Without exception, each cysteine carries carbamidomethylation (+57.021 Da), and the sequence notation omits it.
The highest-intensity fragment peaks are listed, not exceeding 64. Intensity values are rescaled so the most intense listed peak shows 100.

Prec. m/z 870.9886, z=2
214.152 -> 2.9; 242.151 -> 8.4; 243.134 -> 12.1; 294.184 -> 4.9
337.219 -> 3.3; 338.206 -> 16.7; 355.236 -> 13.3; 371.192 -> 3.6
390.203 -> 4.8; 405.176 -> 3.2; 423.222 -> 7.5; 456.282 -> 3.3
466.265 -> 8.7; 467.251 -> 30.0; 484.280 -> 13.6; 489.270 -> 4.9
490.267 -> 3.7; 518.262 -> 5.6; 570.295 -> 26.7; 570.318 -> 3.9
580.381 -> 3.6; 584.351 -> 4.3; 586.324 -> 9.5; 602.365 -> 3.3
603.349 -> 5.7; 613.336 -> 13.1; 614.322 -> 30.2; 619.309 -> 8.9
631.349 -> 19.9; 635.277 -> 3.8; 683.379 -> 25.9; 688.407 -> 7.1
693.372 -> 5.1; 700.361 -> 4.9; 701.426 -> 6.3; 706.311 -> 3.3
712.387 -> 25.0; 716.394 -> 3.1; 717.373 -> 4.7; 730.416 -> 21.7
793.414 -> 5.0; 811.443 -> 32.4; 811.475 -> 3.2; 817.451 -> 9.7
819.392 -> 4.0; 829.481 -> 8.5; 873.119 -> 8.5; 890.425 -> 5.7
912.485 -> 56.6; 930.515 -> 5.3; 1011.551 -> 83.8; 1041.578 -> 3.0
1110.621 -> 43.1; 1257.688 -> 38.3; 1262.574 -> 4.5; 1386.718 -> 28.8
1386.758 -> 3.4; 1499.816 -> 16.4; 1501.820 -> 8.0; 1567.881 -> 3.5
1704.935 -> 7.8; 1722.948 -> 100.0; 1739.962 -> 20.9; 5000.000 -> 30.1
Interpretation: QILEFVVTQLFEFK
Certainty: firm
Modifications: none
Chemical formula: C85H129N17O22
Calculated monoisotopic mass: 1739.9498 Da
Bonds covered: 11 of 13
Residues whose order the peaks leave open: Q1-I2, F13-K14
Assigned peaks: 214.152 is a2, 242.151 is b2, 243.134 is int LE, 294.184 is y2, 337.219 is b3-H2O, 338.206 is b3-NH3, 355.236 is b3, 390.203 is int LEF, 423.222 is y3, 456.282 is a4, 466.265 is b4-H2O, 467.251 is b4-NH3, 484.280 is b4, 489.270 is int LEFV, 490.267 is int TQLF, 518.262 is int QLFE, 570.295 is y4, 603.349 is a5, 613.336 is b5-H2O, 614.322 is b5-NH3, 631.349 is b5, 683.379 is y5, 730.416 is b6, 793.414 is y6-H2O, 811.443 is y6, 811.475 is b7-H2O, 829.481 is b7, 912.485 is y7, 1011.551 is y8, 1041.578 is b9-NH3, 1110.621 is y9, 1257.688 is y10, 1386.718 is y11, 1499.816 is y12

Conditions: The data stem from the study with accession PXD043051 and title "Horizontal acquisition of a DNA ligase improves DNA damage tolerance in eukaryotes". The sample was prepared from Adineta vaga. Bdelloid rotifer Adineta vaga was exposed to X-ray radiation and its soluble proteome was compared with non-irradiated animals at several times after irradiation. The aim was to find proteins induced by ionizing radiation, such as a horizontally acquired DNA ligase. Experimental condition: material: whole animal soluble protein extract. Proteins were subjected to digestion with trypsin. Instrument of acquisition: timsTOF Pro.